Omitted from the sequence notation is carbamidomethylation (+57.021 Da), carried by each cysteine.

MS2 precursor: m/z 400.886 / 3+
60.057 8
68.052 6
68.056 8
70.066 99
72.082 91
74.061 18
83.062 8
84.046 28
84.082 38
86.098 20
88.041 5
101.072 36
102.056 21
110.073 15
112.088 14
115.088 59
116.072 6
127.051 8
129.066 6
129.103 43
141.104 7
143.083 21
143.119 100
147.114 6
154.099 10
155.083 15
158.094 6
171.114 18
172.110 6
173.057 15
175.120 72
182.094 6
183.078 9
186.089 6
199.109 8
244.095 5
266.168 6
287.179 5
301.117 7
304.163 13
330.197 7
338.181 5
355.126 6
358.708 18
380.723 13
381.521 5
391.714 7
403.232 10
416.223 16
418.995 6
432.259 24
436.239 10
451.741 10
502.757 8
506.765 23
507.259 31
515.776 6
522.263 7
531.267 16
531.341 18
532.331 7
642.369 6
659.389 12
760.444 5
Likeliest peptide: AVQADGQVKER - firm
Explained intensity: 53%
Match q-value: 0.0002
From protein: Programmed cell death 6-interacting protein (Pdcd6ip, Q9WU78)
Species: Mus musculus
Ions assigned:
| m/z | ion |
|---|---|
| 175.12 | y1 |
| 304.16 | y2 |
| 432.26 | y3 |
| 266.17 | y4++ |
| 659.39 | y5 |
| 330.20 | y5++ |
| 358.71 | y6++ |
| 416.22 | y7++ |
| 451.74 | y8++ |
| 515.78 | y9++ |
| 171.11 | b2 |
| 158.09 | y1-NH3 |
| 506.77 | y9-H2O++ |
| 507.26 | y9-NH3++ |
| 143.12 | a2 |
| 244.10 | int. ADG |
| 301.12 | int. DGQ |
| 72.08 | imm(V) |
| 84.05 | imm(E-H2O) |
| 84.08 | imm(K-NH3) |
| 88.04 | imm(D) |
| 101.07 | imm(Q) |
| 102.06 | imm(E) |
| 112.09 | imm(R-NH3) |

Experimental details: The sample under study is from Mus musculus. Recorded for this sample: strain: AML12; material: extracellular vesicles from hepatocyte conditioned medium; genotype: wild type; medium: serum-free medium; time: 48 h conditioning; extract: ultracentrifugation EV pellet. The proteins were cleaved with trypsin. For these measurements the instrument was Q Exactive.